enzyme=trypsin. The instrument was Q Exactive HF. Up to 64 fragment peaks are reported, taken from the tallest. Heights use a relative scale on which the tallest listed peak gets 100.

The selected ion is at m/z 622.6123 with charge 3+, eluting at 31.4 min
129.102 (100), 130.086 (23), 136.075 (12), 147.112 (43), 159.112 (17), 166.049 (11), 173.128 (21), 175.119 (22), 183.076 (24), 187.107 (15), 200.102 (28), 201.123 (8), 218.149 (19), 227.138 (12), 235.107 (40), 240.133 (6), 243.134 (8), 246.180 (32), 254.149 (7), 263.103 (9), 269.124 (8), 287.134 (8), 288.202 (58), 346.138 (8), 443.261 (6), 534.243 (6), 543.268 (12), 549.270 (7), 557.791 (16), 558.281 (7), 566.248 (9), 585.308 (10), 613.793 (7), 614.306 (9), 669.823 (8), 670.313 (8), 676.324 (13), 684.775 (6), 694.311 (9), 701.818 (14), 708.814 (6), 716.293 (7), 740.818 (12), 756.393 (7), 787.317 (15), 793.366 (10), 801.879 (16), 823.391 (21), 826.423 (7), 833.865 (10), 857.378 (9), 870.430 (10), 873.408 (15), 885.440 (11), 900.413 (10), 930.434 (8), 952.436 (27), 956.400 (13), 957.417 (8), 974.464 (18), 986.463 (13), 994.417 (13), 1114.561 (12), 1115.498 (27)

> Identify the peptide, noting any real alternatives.
AQSVLEEDHYGM[+15.9949]EDVK - 0.99

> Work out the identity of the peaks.
y1 147.112; y2 246.180; y6 694.311; y8 994.417; y12++ 740.818; y14++ 833.865; b2 200.102; b3 287.134; y1-H2O 129.102; y1-NH3 130.086; y7-CH4SO 793.366; y8-CH4SO 930.434; y12-CH4SO++ 708.814; b2-NH3 183.076; b3-H2O 269.124; imm Y 136.075
Probably mixed in: KYEFGESDLR [z=2] - y1 175.119; y2 288.202; y6 676.324; y7 823.391; y8 952.436; b8 956.400; y9 1115.498